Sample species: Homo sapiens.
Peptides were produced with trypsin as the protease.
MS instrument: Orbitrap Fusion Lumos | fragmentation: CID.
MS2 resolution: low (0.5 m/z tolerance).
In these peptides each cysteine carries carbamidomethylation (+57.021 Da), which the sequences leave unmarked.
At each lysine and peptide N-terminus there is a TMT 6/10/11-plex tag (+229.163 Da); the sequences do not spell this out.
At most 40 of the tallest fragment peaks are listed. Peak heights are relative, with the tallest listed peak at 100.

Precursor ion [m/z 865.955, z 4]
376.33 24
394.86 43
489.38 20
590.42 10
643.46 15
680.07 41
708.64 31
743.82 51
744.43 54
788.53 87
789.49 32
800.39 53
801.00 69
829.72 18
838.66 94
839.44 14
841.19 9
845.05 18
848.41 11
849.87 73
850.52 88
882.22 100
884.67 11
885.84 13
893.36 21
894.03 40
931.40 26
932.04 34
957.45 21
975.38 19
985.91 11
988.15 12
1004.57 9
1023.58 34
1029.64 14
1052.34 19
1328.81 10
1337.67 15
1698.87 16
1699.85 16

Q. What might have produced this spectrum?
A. QVSVTNDGSQLGALVSPECGDLSEPTTLK
ID confidence: secure
Runners-up: none close

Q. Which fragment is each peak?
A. 376.33 [y1], 394.86 [y5 2+], 489.38 [y2], 590.42 [y3], 643.46 [b4], 680.07 [b11 2+], 708.64 [b12 2+], 744.43 [b5], 788.53 [y5], 789.49 [y5 isotope], 800.39 [b14 2+], 838.66 [y13 2+], 841.19 [b15-H2O 2+], 849.87 [b15 2+], 882.22 [y14 2+], 884.67 [b16-H2O 2+], 893.36 [b16 2+], 931.40 [y15 2+], 988.15 [y16 2+], 1004.57 [y7], 1023.58 [y17 2+], 1052.34 [y18 2+], 1698.87 [b15], 1699.85 [b15 isotope]